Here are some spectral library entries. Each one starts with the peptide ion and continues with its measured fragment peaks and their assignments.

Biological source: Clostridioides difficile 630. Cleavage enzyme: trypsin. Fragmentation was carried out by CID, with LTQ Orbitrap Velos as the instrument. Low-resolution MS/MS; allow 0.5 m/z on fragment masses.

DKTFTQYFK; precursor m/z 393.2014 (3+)
(226.15, 72) [b2-H2O] (229.17, 114) (251.18, 71) (274.32, 77) (279.20, 118)
(283.22, 166) (288.28, 147) (293.25, 141) [y4(2+)] (294.22, 123) (297.11, 326) [b5(2+)]
(321.28, 63) (335.27, 75) (337.22, 60) (338.43, 75) (343.11, 97)
(343.82, 215) [y5(2+)] (347.29, 104) (348.88, 102) (352.31, 605) (361.15, 316) [b6(2+)]
(363.38, 71) (365.27, 103) (369.48, 72) (370.44, 67) (372.97, 327)
(374.38, 139) (375.34, 371) (377.60, 67) (378.50, 107) (379.42, 119)
(381.58, 999) (383.60, 404) (384.46, 243) (386.58, 313) (387.28, 988) [parent-H2O(3+)]
(421.54, 84) (433.60, 72) (441.36, 79) (442.78, 61) [b7(2+)] (443.97, 67)
(449.57, 409) (450.39, 239) (454.94, 60) (457.35, 988) [y3] (458.51, 218) [y3 isotope]
(459.44, 64) (460.94, 390) (461.98, 78) (467.83, 200) [y7(2+)] (478.72, 79)
(481.14, 110) (483.83, 82) (487.09, 95) (488.09, 150) (492.32, 179) [b4]
(502.64, 64) (503.49, 215) (515.11, 76) (531.70, 77) (557.40, 130)
(568.39, 73) (575.40, 83) (585.36, 469) [y4] (593.43, 103) [b5]
P(correct): 99%

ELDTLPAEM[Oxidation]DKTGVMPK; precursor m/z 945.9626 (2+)
(375.17, 46) [y3] (423.21, 64) (441.13, 64) [b4-H2O] (459.16, 31) [b4] (526.37, 21)
(527.35, 19) (536.31, 25) (544.27, 28) [a5] (554.30, 76) [b5-H2O] (555.37, 19) [b5-H2O isotope]
(560.33, 41) (572.25, 64) [b5] (573.23, 19) [b5 isotope] (628.61, 110) (632.31, 42) [y6]
(651.49, 22) (660.48, 393) [y12(2+)] (685.08, 22) (717.07, 85) [y13(2+)] (735.62, 54)
(760.44, 110) [y7] (761.49, 20) [y7 isotope] (767.58, 322) [y14(2+)] (793.47, 22) (815.36, 25)
(824.85, 62) (825.50, 58) (862.45, 23) (875.46, 30) [y8] (881.76, 64)
(882.77, 21) (896.23, 36) (905.21, 500) (905.98, 28) (914.18, 999)
(915.17, 58) (923.92, 22) (927.84, 97) (928.59, 129) (937.08, 206) [parent-H2O(2+)]
(1012.55, 20) (1022.58, 59) [y9] (1023.58, 22) [y9 isotope] (1076.48, 119) (1077.56, 47)
(1087.48, 23) (1151.63, 51) [y10] (1152.55, 29) [y10 isotope] (1222.64, 54) [y11] (1255.66, 185)
(1256.75, 126) (1301.68, 41) [y12-H2O] (1302.77, 26) [y12-H2O isotope] (1319.68, 980) [y12] (1320.66, 549) [y12 isotope]
(1321.52, 28) (1432.90, 39) (1498.83, 22) [b14-H2O] (1516.73, 83) [b14] (1517.85, 46) [b14 isotope]
(1629.92, 25) (1630.81, 29) (1647.76, 134) [b15] (1648.84, 92) [y15]
P(correct): 99%